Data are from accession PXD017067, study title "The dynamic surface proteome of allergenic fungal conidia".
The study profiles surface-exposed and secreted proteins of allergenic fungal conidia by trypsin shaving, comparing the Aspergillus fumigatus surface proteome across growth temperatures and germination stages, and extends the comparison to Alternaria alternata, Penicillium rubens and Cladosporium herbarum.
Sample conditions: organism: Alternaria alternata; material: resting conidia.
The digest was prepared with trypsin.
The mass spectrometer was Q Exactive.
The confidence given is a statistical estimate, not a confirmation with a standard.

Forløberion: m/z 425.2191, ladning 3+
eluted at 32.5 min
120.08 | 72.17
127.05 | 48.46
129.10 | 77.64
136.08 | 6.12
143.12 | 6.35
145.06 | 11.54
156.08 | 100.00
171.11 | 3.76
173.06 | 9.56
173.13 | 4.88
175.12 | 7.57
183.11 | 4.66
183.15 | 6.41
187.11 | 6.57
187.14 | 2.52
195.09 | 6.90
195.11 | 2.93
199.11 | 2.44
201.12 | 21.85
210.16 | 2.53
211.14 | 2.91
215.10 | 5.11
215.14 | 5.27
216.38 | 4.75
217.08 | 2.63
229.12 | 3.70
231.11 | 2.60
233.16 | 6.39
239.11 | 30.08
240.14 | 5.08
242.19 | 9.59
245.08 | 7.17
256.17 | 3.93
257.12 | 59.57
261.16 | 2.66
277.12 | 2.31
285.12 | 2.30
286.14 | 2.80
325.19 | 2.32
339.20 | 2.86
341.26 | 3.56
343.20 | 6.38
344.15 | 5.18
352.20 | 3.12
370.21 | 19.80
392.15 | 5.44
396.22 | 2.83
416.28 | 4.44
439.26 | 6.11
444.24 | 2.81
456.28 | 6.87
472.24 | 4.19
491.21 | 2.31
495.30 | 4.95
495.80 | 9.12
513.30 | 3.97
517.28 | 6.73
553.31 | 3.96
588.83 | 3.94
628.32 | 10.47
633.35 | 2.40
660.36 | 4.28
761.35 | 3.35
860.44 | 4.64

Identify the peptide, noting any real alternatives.
1. GDLKVDEFITH (confidence 0.99)

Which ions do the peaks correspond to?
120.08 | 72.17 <F immonium>
127.05 | 48.46 <n/a>
129.10 | 77.64 <n/a>
136.08 | 6.12 <n/a>
143.12 | 6.35 <n/a>
145.06 | 11.54 <a2>
156.08 | 100.00 <y1>
171.11 | 3.76 <n/a>
173.06 | 9.56 <b2>
173.13 | 4.88 <n/a>
175.12 | 7.57 <n/a>
183.11 | 4.66 <n/a>
183.15 | 6.41 <n/a>
187.11 | 6.57 <internal-VD-CO>
187.14 | 2.52 <internal-IT-CO>
195.09 | 6.90 <n/a>
195.11 | 2.93 <n/a>
199.11 | 2.44 <b4-NH3(2+)>
201.12 | 21.85 <internal-DL-CO>
210.16 | 2.53 <n/a>
211.14 | 2.91 <n/a>
215.10 | 5.11 <internal-VD>
215.14 | 5.27 <internal-IT>
216.38 | 4.75 <n/a>
217.08 | 2.63 <internal-DE-CO>
229.12 | 3.70 <internal-DL>
231.11 | 2.60 <n/a>
233.16 | 6.39 <internal-FI-CO>
239.11 | 30.08 <y2-H2O>
240.14 | 5.08 <n/a>
242.19 | 9.59 <internal-LK>
245.08 | 7.17 <internal-DE>
256.17 | 3.93 <n/a>
257.12 | 59.57 <y2>
261.16 | 2.66 <internal-FI>
277.12 | 2.31 <internal-EF>
285.12 | 2.30 <n/a>
286.14 | 2.80 <b3>
325.19 | 2.32 <n/a>
339.20 | 2.86 <n/a>
341.26 | 3.56 <internal-LKV>
343.20 | 6.38 <internal-KVD>
344.15 | 5.18 <internal-VDE>
352.20 | 3.12 <y3-H2O>
370.21 | 19.80 <y3>
392.15 | 5.44 <internal-DEF>
396.22 | 2.83 <b4-H2O>
416.28 | 4.44 <n/a>
439.26 | 6.11 <n/a>
444.24 | 2.81 <n/a>
456.28 | 6.87 <internal-DLKV>
472.24 | 4.19 <internal-KVDE>
491.21 | 2.31 <internal-VDEF>
495.30 | 4.95 <b5-H2O>
495.80 | 9.12 <n/a>
513.30 | 3.97 <b5>
517.28 | 6.73 <y4>
553.31 | 3.96 <n/a>
588.83 | 3.94 <n/a>
628.32 | 10.47 <n/a>
633.35 | 2.40 <n/a>
660.36 | 4.28 <n/a>
761.35 | 3.35 <y6>
860.44 | 4.64 <n/a>

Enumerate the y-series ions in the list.
y1, y2, y3, y4 and y6.

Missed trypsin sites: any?
1 missed: after K4.

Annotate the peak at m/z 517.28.
m/z 517.28 = y4; the last 4 residues (FITH), charge 1+.